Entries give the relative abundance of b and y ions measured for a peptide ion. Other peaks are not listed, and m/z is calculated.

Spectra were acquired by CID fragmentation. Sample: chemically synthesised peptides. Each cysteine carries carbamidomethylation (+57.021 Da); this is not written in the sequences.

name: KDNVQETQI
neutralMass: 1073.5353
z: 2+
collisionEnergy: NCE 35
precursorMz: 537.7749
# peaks
244.129 ... 2 <b2>,
260.160 ... 11 <y2>,
357.674 ... 3 <b6(2+)>,
358.172 ... 2 <b3>,
361.208 ... 23 <y3>,
408.198 ... 16 <b7(2+)>,
457.241 ... 35 <b4>,
472.228 ... 100 <b8(2+)>,
490.251 ... 23 <y4>,
585.299 ... 32 <b5>,
618.309 ... 24 <y5>,
714.342 ... 34 <b6>,
717.378 ... 3 <y6>,
815.389 ... 30 <b7>,
943.448 ... 19 <b8>

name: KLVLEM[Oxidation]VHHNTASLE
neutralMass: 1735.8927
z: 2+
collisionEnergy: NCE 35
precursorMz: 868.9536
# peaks
341.255 ... 5 <b3>,
348.177 ... 2 <y3>,
419.214 ... 3 <y4>,
454.339 ... 5 <b4>,
520.261 ... 5 <y5>,
552.305 ... 3 <b9(2+)>,
577.767 ... 5 <y10(2+)>,
583.381 ... 8 <b5>,
609.327 ... 19 <b10(2+)>,
634.304 ... 5 <y6>,
642.288 ... 3 <y11(2+)>,
659.850 ... 17 <b11(2+)>,
695.369 ... 58 <b12(2+)>,
698.830 ... 10 <y12(2+)>,
730.417 ... 86 <b6>,
738.885 ... 56 <b13(2+)>,
748.364 ... 15 <y13(2+)>,
771.363 ... 25 <y7>,
795.427 ... 100 <b14(2+)>,
804.906 ... 36 <y14(2+)>,
829.485 ... 29 <b7>,
908.422 ... 22 <y8>,
966.544 ... 24 <b8>,
1007.490 ... 8 <y9>,
1103.603 ... 17 <b9>,
1154.526 ... 15 <y10>,
1217.646 ... 12 <b10>,
1283.568 ... 10 <y11>,
1318.694 ... 5 <b11>,
1389.731 ... 3 <b12>,
1396.653 ... 10 <y12>,
1495.721 ... 3 <y13>

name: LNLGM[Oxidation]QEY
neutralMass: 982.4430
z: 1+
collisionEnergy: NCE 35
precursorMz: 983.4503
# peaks
341.218 ... 1 <b3>,
398.240 ... 2 <b4>,
439.182 ... 7 <y3>,
545.275 ... 22 <b5>,
586.218 ... 11 <y4>,
643.239 ... 18 <y5>,
673.334 ... 34 <b6>,
756.323 ... 92 <y6>,
802.376 ... 100 <b7>,
870.366 ... 9 <y7>

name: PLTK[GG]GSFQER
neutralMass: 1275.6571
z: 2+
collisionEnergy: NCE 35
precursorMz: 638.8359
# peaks
211.144 ... 7 <b2>,
304.162 ... 6 <y2>,
312.192 ... 9 <b3>,
432.220 ... 10 <y3>,
483.244 ... 8 <y7(2+)>,
487.259 ... 2 <b8(2+)>,
533.767 ... 84 <y8(2+)>,
551.780 ... 3 <b9(2+)>,
554.330 ... 29 <b4>,
579.289 ... 11 <y4>,
590.309 ... 19 <y9(2+)>,
611.351 ... 19 <b5>,
666.321 ... 18 <y5>,
698.383 ... 7 <b6>,
723.342 ... 100 <y6>,
845.452 ... 6 <b7>,
965.480 ... 27 <y7>,
973.510 ... 3 <b8>,
1066.528 ... 40 <y8>,
1102.553 ... 9 <b9>,
1179.612 ... 3 <y9>

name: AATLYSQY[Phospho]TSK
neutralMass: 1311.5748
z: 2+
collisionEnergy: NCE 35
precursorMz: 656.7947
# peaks
234.145 ... 4 <y2>,
244.129 ... 8 <b3>,
335.193 ... 14 <y3>,
357.213 ... 11 <b4>,
397.160 ... 1 <y6(2+)>,
478.692 ... 3 <y7(2+)>,
520.277 ... 25 <b5>,
535.234 ... 15 <y8(2+)>,
578.222 ... 14 <y4>,
585.758 ... 57 <y9(2+)>,
607.309 ... 8 <b6>,
621.276 ... 6 <y10(2+)>,
706.281 ... 11 <y5>,
735.367 ... 5 <b7>,
793.313 ... 100 <y6>,
956.376 ... 90 <y7>,
978.397 ... 7 <b8>,
1069.460 ... 15 <y8>,
1079.444 ... 5 <b9>,
1166.477 ... 9 <b10>,
1170.508 ... 3 <y9>

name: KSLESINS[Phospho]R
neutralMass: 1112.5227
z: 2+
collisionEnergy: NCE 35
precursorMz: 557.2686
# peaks
175.119 ... 15 <y1>,
216.134 ... 15 <b2>,
273.150 ... 2 <b5(2+)>,
328.642 ... 2 <y5(2+)>,
329.218 ... 13 <b3>,
329.692 ... 5 <b6(2+)>,
342.117 ... 11 <y2>,
393.163 ... 2 <y6(2+)>,
449.705 ... 5 <y7(2+)>,
456.160 ... 20 <y3>,
458.261 ... 63 <b4>,
470.213 ... 7 <b8(2+)>,
493.221 ... 28 <y8(2+)>,
545.293 ... 18 <b5>,
569.244 ... 11 <y4>,
656.276 ... 86 <y5>,
658.377 ... 27 <b6>,
772.420 ... 11 <b7>,
785.319 ... 14 <y6>,
898.403 ... 30 <y7>,
939.418 ... 10 <b8>,
985.435 ... 100 <y8>

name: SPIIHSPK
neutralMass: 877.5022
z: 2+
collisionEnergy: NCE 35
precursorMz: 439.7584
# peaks
147.113 ... 4 <y1>,
185.092 ... 17 <b2>,
234.632 ... 2 <y4(2+)>,
244.166 ... 14 <y2>,
291.174 ... 1 <y5(2+)>,
298.176 ... 35 <b3>,
331.198 ... 60 <y3>,
347.716 ... 45 <y6(2+)>,
366.706 ... 2 <b7(2+)>,
396.242 ... 100 <y7(2+)>,
411.260 ... 15 <b4>,
468.257 ... 53 <y4>,
548.319 ... 25 <b5>,
581.341 ... 76 <y5>,
635.351 ... 12 <b6>,
694.425 ... 57 <y6>,
732.404 ... 3 <b7>,
791.477 ... 1 <y7>

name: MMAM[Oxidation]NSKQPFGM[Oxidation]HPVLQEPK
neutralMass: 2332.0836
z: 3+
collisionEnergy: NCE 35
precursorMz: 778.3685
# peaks
244.166 ... 14 <y2>,
263.088 ... 5 <b2>,
334.125 ... 10 <b3>,
373.208 ... 5 <y3>,
474.269 ... 10 <y8(2+)>,
501.267 ... 5 <y4>,
518.225 ... 5 <b9(2+)>,
576.298 ... 10 <y10(2+)>,
591.759 ... 5 <b10(2+)>,
595.204 ... 5 <b5>,
614.351 ... 10 <y5>,
649.832 ... 14 <y11(2+)>,
698.358 ... 48 <y12(2+)>,
713.419 ... 19 <y6>,
762.387 ... 43 <y13(2+)>,
810.472 ... 86 <y7>,
826.435 ... 19 <y14(2+)>,
860.377 ... 10 <b15(2+)>,
869.951 ... 10 <y15(2+)>,
916.919 ... 5 <b16(2+)>,
926.972 ... 33 <y16(2+)>,
938.389 ... 19 <b8>,
947.531 ... 14 <y8>,
980.949 ... 10 <b17(2+)>,
1000.490 ... 24 <y17(2+)>,
1036.009 ... 38 <y18(2+)>,
1045.470 ... 100 <b18(2+)>,
1093.996 ... 5 <b19(2+)>,
1101.529 ... 5 <y19(2+)>,
1151.588 ... 10 <y10>,
1182.510 ... 10 <b10>,
1386.567 ... 5 <b12>,
1395.709 ... 5 <y12>

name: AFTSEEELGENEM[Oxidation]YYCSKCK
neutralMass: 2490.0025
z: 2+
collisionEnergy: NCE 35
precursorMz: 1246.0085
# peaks
435.238 ... 6 <y3>,
522.270 ... 17 <y4>,
536.235 ... 6 <b5>,
665.278 ... 10 <b6>,
682.301 ... 39 <y5>,
699.778 ... 3 <y10(2+)>,
764.299 ... 2 <y11(2+)>,
792.810 ... 3 <y12(2+)>,
794.320 ... 18 <b7>,
845.364 ... 47 <y6>,
849.352 ... 7 <y13(2+)>,
907.404 ... 21 <b8>,
913.873 ... 11 <y14(2+)>,
964.426 ... 12 <b9>,
978.395 ... 18 <y15(2+)>,
1008.428 ... 48 <y7>,
1042.916 ... 4 <y16(2+)>,
1086.432 ... 27 <y17(2+)>,
1092.940 ... 16 <b18(2+)>,
1093.468 ... 25 <b10>,
1136.956 ... 32 <y18(2+)>,
1155.463 ... 34 <y8>,
1172.956 ... 3 <b19(2+)>,
1207.511 ... 11 <b11>,
1210.490 ... 2 <y19(2+)>,
1284.506 ... 19 <y9>,
1336.554 ... 21 <b12>,
1398.549 ... 54 <y10>,
1483.589 ... 5 <b13>,
1527.591 ... 18 <y11>,
1584.613 ... 100 <y12>,
1646.653 ... 7 <b14>,
1697.697 ... 38 <y13>,
1809.716 ... 13 <b15>,
1826.739 ... 12 <y14>,
1955.782 ... 9 <y15>,
1969.747 ... 2 <b16>

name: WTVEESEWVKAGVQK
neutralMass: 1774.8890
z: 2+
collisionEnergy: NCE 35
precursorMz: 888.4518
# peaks
275.171 ... 5 <y2>,
365.235 ... 10 <y7(2+)>,
374.240 ... 10 <y3>,
387.203 ... 5 <b3>,
431.261 ... 43 <y4>,
458.274 ... 14 <y8(2+)>,
502.298 ... 71 <y5>,
516.245 ... 5 <b4>,
566.311 ... 10 <y10(2+)>,
630.393 ... 100 <y6>,
645.288 ... 29 <b5>,
695.354 ... 29 <y12(2+)>,
701.836 ... 10 <b12(2+)>,
729.462 ... 76 <y7>,
732.320 ... 19 <b6>,
744.888 ... 95 <y13(2+)>,
751.370 ... 10 <b13(2+)>,
795.412 ... 52 <y14(2+)>,
815.399 ... 57 <b14(2+)>,
861.362 ... 86 <b7>,
915.541 ... 76 <y8>,
1044.584 ... 33 <y9>,
1047.442 ... 14 <b8>,
1131.616 ... 81 <y10>,
1146.510 ... 29 <b9>,
1260.658 ... 38 <y11>,
1274.605 ... 10 <b10>,
1345.642 ... 24 <b11>,
1389.701 ... 33 <y12>,
1402.664 ... 10 <b12>,
1488.769 ... 14 <y13>,
1501.732 ... 24 <b13>,
1629.791 ... 5 <b14>